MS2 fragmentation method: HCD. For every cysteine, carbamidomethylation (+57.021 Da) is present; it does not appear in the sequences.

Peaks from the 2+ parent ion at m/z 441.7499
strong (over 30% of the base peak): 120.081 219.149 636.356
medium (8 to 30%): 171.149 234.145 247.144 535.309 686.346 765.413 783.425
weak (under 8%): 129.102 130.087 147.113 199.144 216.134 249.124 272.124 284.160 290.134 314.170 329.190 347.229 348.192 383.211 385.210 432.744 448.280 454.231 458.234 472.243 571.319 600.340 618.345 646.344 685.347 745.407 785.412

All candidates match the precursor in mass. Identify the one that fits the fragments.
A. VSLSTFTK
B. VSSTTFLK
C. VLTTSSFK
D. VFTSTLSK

VFTSTLSK, candidate D. Ion types: b and y; matched: 2 for A, 2 for B, 2 for C and 9 for D.

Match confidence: firm
Ion assignments:
y6 636.356
a2 219.149
immonium F 120.081
b2 247.144
y7 783.425
y7-H2O 765.413
y5 535.309
y2 234.145
y6-H2O 618.345
y3 347.229
y1-H2O 129.102
y4 448.280
FT internal 249.124
y1 147.113
TST-H2O internal 272.124
y2-H2O 216.134
prec-H2O++ 432.744
b3 348.192
y7-H2O++ 383.211
y1-NH3 130.087
TST internal 290.134